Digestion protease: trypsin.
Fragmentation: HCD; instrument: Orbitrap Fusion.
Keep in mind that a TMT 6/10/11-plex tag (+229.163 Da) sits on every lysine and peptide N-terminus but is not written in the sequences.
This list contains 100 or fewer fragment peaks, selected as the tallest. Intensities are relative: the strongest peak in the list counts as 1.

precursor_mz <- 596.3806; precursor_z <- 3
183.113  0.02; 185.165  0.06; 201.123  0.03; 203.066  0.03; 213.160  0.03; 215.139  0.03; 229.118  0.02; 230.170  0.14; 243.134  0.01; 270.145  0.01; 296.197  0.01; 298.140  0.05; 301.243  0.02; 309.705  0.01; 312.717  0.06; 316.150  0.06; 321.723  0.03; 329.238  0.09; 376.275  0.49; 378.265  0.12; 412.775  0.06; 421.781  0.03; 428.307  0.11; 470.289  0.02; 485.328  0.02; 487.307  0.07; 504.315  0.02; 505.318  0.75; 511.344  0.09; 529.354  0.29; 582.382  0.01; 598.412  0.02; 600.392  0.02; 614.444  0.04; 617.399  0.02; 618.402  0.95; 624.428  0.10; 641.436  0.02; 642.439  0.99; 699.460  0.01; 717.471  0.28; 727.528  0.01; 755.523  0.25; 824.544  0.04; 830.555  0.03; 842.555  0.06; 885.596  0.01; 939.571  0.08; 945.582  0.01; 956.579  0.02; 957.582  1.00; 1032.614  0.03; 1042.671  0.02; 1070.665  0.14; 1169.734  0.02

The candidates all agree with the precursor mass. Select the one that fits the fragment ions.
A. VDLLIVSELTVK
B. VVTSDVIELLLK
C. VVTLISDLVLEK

The peptide is VVTLISDLVLEK (C).

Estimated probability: 99%
Annotation: 957.582 b7; 642.439 b4; 618.402 y3; 505.318 y2; 376.275 y1; 529.354 b3; 717.471 y4; 755.523 b5; 230.170 tag ion; 1070.665 b8; 428.307 b2; 624.428 b4-H2O; 511.344 b3-H2O; 329.238 b1; 939.571 b7-H2O; 487.307 y2-H2O; 842.555 b6; 185.165 LV-CO internal; 316.150 ISD internal; 298.140 ISD-H2O internal; 614.444 a4; 824.544 b6-H2O; 201.123 VT internal; 213.160 LV internal; 215.139 TL internal; 203.066 SD internal; 830.555 y5; 1032.614 y7; 600.392 y3-H2O; 301.243 a1; 183.113 VT-H2O internal; 1042.671 a8; 1169.734 b9; 229.118 DL internal; 243.134 LE internal; 945.582 y6; 727.528 a5; 699.460 y4-H2O; 309.705 y3^2